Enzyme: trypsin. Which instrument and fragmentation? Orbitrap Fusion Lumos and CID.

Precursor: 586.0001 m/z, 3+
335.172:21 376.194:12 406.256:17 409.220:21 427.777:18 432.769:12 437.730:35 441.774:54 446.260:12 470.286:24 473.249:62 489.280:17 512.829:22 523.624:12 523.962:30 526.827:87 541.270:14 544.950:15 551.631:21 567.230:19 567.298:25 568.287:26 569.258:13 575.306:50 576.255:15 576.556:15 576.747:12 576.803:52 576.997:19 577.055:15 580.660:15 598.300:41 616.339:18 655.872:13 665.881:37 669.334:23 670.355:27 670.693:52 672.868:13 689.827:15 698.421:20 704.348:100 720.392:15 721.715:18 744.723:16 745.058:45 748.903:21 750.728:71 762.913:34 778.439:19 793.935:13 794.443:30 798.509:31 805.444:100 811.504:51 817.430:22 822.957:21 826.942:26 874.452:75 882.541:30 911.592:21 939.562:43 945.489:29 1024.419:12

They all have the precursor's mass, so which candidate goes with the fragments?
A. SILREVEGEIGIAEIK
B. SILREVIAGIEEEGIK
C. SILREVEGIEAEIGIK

Candidate B.

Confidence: 99%
Marked peaks: 406.26 is b7(2+), 409.22 is y7(2+), 432.77 is b8-H2O(2+), 437.73 is y8(2+), 441.77 is b8(2+), 446.26 is y4, 470.29 is b9(2+), 473.25 is y9(2+), 526.83 is b10(2+), 575.31 is y5, 655.87 is b12(2+), 698.42 is b6, 704.35 is y6, 720.39 is b13(2+), 748.90 is b14(2+), 778.44 is y14(2+), 805.44 is b15(2+), 811.50 is b7, 817.43 is y7, 874.45 is y8, 882.54 is b8, 939.56 is b9, 945.49 is y9